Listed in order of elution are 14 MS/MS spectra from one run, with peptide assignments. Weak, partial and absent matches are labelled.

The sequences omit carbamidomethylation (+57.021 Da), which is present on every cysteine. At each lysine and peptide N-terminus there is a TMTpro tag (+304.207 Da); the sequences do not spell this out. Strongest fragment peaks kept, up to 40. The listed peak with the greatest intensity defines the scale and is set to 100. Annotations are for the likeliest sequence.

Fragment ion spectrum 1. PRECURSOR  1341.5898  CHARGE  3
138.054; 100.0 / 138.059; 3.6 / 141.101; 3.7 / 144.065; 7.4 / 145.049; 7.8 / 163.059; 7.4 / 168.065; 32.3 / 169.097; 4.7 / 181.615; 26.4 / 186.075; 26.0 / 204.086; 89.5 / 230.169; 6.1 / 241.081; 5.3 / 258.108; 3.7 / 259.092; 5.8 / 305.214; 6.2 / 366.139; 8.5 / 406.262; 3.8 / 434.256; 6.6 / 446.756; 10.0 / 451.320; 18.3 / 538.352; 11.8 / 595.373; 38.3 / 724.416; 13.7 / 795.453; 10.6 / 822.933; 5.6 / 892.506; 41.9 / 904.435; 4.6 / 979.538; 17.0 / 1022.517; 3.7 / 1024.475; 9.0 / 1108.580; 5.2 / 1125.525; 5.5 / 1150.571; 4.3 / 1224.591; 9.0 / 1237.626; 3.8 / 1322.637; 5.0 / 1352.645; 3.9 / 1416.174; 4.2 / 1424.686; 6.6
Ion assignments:
451.32	y1
538.35	y2
595.37	y3
724.42	y4
795.45	y5
892.51	y6
446.76	y6++
979.54	y7
1108.58	y8
1237.63	y9
434.26	b1
904.44	b6-H2O
406.26	a1
138.05	HexNAc fragment
144.07	HexNAc fragment
168.07	HexNAc-2H2O
186.08	HexNAc-H2O
204.09	HexNAc
366.14	HexHexNAc
1125.53	Y4+++
1322.64	Y0++
141.10	PA-CO internal
169.10	PA internal
241.08	EE-H2O internal
258.11	QE internal
259.09	EE internal
305.21	intact tag
Assignment: EN(HexNAc2Hex6)GTDTVQEEEESPAEGSK
Chance of being right: 90%
Not ruled out: none
Measured neutral mass: 4021.748 Da

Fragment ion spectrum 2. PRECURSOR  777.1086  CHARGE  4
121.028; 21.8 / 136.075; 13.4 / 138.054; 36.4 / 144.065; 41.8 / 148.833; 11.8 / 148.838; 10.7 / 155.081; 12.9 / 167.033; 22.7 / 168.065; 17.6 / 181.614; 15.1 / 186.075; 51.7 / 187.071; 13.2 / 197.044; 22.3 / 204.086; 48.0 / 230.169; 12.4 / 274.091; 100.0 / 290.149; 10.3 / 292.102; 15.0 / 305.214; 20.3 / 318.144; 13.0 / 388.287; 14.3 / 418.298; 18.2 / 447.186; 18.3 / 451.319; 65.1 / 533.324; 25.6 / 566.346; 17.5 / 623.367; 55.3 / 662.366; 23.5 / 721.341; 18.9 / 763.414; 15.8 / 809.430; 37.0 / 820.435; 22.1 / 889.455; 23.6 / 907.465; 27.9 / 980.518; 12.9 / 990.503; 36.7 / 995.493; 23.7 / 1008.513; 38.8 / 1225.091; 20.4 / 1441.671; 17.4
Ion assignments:
451.32	y1
566.35	y2
623.37	y3
809.43	y5
995.49	y7
1441.67	y11
721.34	y11++
418.30	b1
533.32	b2
662.37	b3
763.41	b4
820.44	b5
907.47	b6
1008.51	b7
889.46	b6-H2O
990.50	b7-H2O
980.52	a7
138.05	HexNAc fragment
144.07	HexNAc fragment
168.07	HexNAc-2H2O
186.08	HexNAc-H2O
204.09	HexNAc
274.09	NeuAc-H2O
292.10	NeuAc
1225.09	Y0++
155.08	PG internal
187.07	EG internal
318.14	PGY internal
447.19	PGYE internal
136.08	Y immonium
305.21	intact tag
Assignment: IDETGSTPGYEGEGEGDK plus O-linked sugar of composition HexNAc1Hex1NeuAc1 (+656.228 Da), site not determined
Chance of being right: 90%
Not ruled out: none
Measured neutral mass: 3104.405 Da

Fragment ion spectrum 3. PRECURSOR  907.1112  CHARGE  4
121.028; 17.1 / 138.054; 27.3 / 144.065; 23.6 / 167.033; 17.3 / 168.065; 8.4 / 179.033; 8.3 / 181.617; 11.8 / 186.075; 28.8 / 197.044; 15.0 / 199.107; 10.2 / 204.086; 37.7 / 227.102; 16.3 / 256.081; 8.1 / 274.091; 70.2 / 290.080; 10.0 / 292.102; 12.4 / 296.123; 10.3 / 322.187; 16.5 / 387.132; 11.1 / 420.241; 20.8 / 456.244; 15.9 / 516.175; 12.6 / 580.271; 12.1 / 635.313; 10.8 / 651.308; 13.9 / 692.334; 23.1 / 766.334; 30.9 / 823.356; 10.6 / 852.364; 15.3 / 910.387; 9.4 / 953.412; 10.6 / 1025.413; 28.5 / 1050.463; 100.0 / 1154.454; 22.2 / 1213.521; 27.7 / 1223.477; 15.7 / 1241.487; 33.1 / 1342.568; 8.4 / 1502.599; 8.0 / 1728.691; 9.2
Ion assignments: -
Assignment: unidentified
Measured neutral mass: 3624.416 Da

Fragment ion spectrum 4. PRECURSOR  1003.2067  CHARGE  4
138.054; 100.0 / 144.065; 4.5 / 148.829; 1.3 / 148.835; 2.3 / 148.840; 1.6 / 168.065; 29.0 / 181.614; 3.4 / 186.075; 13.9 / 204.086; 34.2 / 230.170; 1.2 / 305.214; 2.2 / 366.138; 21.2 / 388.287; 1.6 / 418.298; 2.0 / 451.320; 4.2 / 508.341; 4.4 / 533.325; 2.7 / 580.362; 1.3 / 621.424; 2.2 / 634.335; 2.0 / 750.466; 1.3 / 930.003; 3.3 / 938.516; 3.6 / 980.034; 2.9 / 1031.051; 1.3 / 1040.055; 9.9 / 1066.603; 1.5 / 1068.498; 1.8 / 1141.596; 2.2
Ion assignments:
451.32	y1
508.34	y2
621.42	y3
750.47	y4
1066.60	y7
418.30	b1
533.33	b2
138.05	HexNAc fragment
144.07	HexNAc fragment
168.07	HexNAc-2H2O
186.08	HexNAc-H2O
204.09	HexNAc
366.14	HexHexNAc
938.52	Y0++
1040.06	Y1++
1141.60	Y2++
305.21	intact tag
Assignment: LDNYSTQELGK plus an N-glycan near 2134 Da; its composition is open
Chance of being right: 90%
Not ruled out: none
Measured neutral mass: 4008.798 Da

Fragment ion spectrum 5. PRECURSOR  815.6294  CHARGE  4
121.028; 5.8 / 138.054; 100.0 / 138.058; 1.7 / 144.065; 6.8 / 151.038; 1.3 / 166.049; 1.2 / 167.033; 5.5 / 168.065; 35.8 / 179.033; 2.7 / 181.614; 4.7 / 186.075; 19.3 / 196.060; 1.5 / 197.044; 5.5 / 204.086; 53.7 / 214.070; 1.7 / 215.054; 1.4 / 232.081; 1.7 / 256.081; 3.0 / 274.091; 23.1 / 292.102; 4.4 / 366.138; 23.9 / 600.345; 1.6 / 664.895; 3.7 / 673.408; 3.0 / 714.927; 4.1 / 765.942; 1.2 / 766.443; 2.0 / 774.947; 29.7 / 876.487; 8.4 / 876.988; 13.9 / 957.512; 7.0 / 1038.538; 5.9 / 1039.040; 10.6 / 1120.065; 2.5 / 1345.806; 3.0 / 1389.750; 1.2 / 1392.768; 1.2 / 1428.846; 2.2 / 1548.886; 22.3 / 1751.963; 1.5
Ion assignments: -
Assignment: no reliable match
Measured neutral mass: 3258.488 Da

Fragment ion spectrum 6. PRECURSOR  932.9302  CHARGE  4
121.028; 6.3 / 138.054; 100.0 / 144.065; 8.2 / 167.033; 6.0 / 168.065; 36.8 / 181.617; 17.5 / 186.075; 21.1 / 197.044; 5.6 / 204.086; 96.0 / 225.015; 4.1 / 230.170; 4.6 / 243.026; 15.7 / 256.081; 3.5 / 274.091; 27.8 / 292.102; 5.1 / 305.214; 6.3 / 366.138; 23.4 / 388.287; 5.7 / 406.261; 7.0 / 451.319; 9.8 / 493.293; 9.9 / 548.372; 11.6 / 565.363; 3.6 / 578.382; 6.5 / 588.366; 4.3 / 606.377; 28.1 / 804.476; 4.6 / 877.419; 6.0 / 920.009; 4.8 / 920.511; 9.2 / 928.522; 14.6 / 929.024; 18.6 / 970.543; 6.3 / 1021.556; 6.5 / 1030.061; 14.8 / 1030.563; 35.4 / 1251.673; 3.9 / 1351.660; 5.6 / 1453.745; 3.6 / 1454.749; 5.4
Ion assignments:
451.32	y1
565.36	y2
406.26	b1
493.29	b2
606.38	b3
804.48	b5
588.37	b3-H2O
578.38	a3
138.05	HexNAc fragment
144.07	HexNAc fragment
168.07	HexNAc-2H2O
186.08	HexNAc-H2O
204.09	HexNAc
274.09	NeuAc-H2O
292.10	NeuAc
366.14	HexHexNAc
928.52	Y0++
1030.06	Y1++
305.21	intact tag
929.02	Y0++ M+1
1030.56	Y1++ M+1
Assignment: TSIPTINMEN(HexNAc3Hex6NeuAc1)K
Chance of being right: 90%
Not ruled out: none
Measured neutral mass: 3727.692 Da

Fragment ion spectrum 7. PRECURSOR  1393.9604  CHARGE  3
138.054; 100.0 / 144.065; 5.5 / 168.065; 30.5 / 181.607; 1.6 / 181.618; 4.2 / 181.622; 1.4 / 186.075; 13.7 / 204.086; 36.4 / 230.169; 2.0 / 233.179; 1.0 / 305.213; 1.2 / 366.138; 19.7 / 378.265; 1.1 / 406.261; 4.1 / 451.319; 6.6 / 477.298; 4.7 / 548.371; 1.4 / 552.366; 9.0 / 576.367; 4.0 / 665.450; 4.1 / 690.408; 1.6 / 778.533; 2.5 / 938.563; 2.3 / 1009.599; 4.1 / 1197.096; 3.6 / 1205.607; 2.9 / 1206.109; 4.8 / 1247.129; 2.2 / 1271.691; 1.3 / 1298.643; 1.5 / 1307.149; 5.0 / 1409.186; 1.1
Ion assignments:
451.32	y1
552.37	y2
665.45	y3
778.53	y4
938.56	y5
1009.60	y6
1271.69	y8
406.26	b1
477.30	b2
576.37	b3
690.41	b4
378.27	a1
548.37	a3
138.05	HexNAc fragment
144.07	HexNAc fragment
168.07	HexNAc-2H2O
186.08	HexNAc-H2O
204.09	HexNAc
366.14	HexHexNAc
1205.61	Y0++
1307.15	Y1++
305.21	intact tag
1206.11	Y0++ M+1
Assignment: TAVNCSSDFDACLITK, glycosylated (about 1769 Da of glycan, composition uncertain), taking the precursor as the M+1 isotope peak
Chance of being right: 90%
Not ruled out: none
Measured neutral mass: 4178.859 Da

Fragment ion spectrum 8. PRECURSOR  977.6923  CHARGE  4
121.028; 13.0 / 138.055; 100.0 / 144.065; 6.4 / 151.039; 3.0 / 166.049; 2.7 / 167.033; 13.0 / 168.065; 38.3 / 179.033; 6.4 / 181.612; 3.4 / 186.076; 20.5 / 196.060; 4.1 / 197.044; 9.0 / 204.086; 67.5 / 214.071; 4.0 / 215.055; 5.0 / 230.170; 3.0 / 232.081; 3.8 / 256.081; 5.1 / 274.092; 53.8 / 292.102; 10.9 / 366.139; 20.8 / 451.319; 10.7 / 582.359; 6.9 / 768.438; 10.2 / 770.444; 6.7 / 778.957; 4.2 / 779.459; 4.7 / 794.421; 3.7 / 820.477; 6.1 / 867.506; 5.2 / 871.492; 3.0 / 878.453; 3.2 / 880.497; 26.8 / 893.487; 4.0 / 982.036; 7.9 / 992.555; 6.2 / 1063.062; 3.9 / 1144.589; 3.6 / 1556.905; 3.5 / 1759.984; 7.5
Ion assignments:
451.32	y1
582.36	y2
768.44	y3
867.51	y4
138.06	HexNAc fragment
144.07	HexNAc fragment
168.07	HexNAc-2H2O
186.08	HexNAc-H2O
204.09	HexNAc
274.09	NeuAc-H2O
292.10	NeuAc
366.14	HexHexNAc
778.96	Y0++
880.50	Y1++
982.04	Y2++
1063.06	Y3++
1556.91	Y0
1759.98	Y1
779.46	Y0++ M+1
Assignment: NATVVWMK with an N-glycan of about 2351 Da, composition not settled
Chance of being right: 90%
Not ruled out: none
Measured neutral mass: 3906.740 Da

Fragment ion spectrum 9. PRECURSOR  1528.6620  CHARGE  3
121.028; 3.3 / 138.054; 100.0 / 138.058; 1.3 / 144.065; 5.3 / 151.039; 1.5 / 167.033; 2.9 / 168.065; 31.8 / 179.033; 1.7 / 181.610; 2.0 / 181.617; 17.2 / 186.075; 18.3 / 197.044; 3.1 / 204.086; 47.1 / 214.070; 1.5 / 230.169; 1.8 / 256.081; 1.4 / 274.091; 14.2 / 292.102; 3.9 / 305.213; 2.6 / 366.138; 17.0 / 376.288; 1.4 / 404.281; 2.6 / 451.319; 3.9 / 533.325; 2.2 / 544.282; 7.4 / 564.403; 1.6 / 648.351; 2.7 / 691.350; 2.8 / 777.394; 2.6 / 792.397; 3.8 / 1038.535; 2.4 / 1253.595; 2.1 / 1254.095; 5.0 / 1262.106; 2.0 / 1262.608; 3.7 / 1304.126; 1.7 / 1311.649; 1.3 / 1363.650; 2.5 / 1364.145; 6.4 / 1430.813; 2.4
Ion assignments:
544.28	y5
691.35	y6
792.40	y7
1038.54	y9
1311.65	y11
404.28	b1
533.33	b2
648.35	b3
777.39	b4
376.29	a1
138.05	HexNAc fragment
144.07	HexNAc fragment
168.07	HexNAc-2H2O
186.08	HexNAc-H2O
204.09	HexNAc
366.14	HexHexNAc
1262.11	Y0++
1363.65	Y1++
305.21	intact tag
1262.61	Y0++ M+1
1364.15	Y1++ M+1
Assignment: VEDEGNYTCLFVTFPQGSR, glycosylated (about 2061 Da of glycan, composition uncertain)
Chance of being right: 90%
Not ruled out: none
Measured neutral mass: 4582.964 Da

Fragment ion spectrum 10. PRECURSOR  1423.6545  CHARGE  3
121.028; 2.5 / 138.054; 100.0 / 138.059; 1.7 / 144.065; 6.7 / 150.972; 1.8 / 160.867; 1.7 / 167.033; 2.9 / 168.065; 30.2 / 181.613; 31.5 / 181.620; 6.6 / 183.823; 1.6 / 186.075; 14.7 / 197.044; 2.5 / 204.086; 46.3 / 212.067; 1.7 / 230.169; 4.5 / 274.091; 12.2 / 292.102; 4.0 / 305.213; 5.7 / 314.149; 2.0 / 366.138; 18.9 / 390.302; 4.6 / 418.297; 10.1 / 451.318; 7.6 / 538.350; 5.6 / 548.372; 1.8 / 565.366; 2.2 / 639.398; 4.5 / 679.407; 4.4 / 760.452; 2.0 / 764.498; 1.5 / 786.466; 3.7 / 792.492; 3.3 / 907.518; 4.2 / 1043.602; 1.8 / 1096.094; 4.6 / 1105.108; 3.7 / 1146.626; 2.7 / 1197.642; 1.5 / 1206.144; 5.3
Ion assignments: -
Assignment: none found
Measured neutral mass: 4267.942 Da

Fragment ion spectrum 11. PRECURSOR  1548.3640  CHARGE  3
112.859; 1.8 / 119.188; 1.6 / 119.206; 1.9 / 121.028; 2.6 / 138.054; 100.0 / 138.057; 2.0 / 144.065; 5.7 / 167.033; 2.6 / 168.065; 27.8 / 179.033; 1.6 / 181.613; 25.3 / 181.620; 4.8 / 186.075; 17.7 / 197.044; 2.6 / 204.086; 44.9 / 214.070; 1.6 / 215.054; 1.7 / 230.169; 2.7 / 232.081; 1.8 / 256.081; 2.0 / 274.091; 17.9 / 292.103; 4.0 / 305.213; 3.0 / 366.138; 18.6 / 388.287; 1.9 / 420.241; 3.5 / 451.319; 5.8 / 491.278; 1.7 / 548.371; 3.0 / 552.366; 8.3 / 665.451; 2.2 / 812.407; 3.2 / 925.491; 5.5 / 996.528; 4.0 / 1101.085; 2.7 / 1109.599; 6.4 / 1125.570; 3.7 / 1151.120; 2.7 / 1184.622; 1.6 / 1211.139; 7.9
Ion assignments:
451.32	y1
552.37	y2
665.45	y3
420.24	b1
491.28	b2
812.41	b5
925.49	b6
996.53	b7
1125.57	b8
138.05	HexNAc fragment
144.07	HexNAc fragment
168.07	HexNAc-2H2O
186.08	HexNAc-H2O
204.09	HexNAc
274.09	NeuAc-H2O
292.10	NeuAc
366.14	HexHexNAc
1109.60	Y0++
1211.14	Y1++
305.21	intact tag
Assignment: DASSFLAEWQNITK plus an N-glycan near 2425 Da; its composition is open
Chance of being right: 90%
Not ruled out: none
Measured neutral mass: 4642.070 Da

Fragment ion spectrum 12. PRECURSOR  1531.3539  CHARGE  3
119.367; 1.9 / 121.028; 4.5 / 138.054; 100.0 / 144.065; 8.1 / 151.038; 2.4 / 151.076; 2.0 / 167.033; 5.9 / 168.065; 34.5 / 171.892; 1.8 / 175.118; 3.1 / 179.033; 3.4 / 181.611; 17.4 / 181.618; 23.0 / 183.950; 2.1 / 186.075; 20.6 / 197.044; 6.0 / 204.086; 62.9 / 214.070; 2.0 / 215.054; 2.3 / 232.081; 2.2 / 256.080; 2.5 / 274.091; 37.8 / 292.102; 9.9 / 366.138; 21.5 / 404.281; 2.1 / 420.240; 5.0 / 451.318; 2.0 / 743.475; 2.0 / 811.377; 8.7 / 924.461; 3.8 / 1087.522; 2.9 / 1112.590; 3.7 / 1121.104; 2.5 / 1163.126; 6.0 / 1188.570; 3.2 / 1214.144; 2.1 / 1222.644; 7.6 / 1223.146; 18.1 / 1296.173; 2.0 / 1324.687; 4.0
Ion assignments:
175.12	y1
743.48	y7
420.24	b1
811.38	b4
924.46	b5
1087.52	b6
1188.57	b7
138.05	HexNAc fragment
144.07	HexNAc fragment
168.07	HexNAc-2H2O
186.08	HexNAc-H2O
204.09	HexNAc
366.14	HexHexNAc
1121.10	Y0++
1222.64	Y1++
1223.15	Y1++ M+1
Assignment: DFEDLYTPVNGSIVIVR carrying about 2351 Da of N-glycan of unsettled composition
Chance of being right: 90%
Not ruled out: none
Measured neutral mass: 4591.040 Da

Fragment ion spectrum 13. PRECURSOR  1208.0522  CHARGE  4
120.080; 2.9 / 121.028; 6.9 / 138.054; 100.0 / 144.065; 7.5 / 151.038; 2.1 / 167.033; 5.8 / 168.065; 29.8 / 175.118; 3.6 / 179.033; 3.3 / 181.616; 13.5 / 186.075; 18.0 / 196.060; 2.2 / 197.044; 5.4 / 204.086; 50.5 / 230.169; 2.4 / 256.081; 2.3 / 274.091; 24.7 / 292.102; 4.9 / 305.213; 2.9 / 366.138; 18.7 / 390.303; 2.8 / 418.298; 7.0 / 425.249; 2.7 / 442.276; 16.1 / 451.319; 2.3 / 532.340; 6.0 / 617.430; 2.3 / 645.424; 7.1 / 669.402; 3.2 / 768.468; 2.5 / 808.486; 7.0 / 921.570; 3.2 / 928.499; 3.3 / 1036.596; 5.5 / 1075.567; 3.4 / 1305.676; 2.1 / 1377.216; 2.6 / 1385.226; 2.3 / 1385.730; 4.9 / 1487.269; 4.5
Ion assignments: -
Assignment: not identified
Measured neutral mass: 4828.180 Da

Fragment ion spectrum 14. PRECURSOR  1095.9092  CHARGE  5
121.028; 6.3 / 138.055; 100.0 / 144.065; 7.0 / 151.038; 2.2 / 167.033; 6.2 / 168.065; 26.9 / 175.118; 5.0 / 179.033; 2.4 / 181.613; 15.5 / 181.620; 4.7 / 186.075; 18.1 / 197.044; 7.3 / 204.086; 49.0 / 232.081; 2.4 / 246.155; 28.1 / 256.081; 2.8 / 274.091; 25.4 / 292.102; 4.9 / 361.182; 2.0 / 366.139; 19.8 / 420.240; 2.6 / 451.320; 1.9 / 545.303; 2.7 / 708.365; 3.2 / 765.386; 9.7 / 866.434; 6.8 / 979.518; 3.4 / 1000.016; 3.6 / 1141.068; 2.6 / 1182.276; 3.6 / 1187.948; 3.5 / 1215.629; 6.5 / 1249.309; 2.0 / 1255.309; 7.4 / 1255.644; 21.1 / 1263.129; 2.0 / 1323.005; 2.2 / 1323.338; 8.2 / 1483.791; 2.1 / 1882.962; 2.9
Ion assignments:
175.12	y1
246.16	y2
361.18	y3
545.30	y5
708.37	y6
765.39	y7
866.43	y8
979.52	y9
1483.79	y13
1000.02	y17++
420.24	b1
1255.64	y22-H2O++
138.06	HexNAc fragment
144.07	HexNAc fragment
168.07	HexNAc-2H2O
186.08	HexNAc-H2O
204.09	HexNAc
274.09	NeuAc-H2O
292.10	NeuAc
366.14	HexHexNAc
1255.31	Y1+++
1323.01	Y2+++
1323.34	Y2+++ M+1
Assignment: DTGELN(HexNAc4Hex5NeuAc1)VTSILDREETPFFLLTGYALDAR at M+1
Chance of being right: 90%
Not ruled out: none
Measured neutral mass: 5474.510 Da (M+1 peak)

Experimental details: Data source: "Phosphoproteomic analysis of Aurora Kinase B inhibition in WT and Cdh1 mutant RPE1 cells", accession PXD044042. This one is from Homo sapiens. The proteins underwent trypsin digestion. Spectra were acquired by HCD fragmentation; the instrument was Orbitrap Eclipse.